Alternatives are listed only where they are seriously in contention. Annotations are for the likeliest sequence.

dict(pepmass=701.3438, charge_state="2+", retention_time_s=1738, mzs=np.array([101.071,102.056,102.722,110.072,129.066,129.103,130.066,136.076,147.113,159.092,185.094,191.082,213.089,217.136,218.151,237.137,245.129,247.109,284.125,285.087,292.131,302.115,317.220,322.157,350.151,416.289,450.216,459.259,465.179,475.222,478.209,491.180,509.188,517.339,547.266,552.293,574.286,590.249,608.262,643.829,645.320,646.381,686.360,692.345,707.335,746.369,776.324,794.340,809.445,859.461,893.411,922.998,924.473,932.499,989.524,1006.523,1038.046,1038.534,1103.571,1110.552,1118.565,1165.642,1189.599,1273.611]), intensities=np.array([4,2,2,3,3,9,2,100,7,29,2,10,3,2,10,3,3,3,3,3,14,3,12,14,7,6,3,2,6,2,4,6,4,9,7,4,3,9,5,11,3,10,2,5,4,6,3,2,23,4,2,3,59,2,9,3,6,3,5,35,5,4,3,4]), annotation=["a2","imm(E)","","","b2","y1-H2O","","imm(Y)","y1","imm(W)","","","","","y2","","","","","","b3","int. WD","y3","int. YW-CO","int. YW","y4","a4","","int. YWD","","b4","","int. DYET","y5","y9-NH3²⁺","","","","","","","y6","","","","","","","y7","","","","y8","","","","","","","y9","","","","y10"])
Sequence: GAYWDYETVVAK [0.99]
Modifications: none; Monoisotopic mass: 1400.6612 Da; Precursor mass error: +8.4 ppm; Bonds covered: 10 of 11; Order taken from the database: G1-A2

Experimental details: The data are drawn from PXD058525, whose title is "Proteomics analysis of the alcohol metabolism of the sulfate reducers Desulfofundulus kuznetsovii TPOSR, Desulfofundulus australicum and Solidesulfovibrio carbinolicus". Sample details: material: cells; genotype: wild type; treatment: electron donor: ethanol; dose: 20 mM; medium: sulfate basal medium with cobalt and vitamin B12; time: mid-exponential phase. The digest was prepared with trypsin. Note that the data were acquired on Orbitrap Exploris 480 with HCD fragmentation.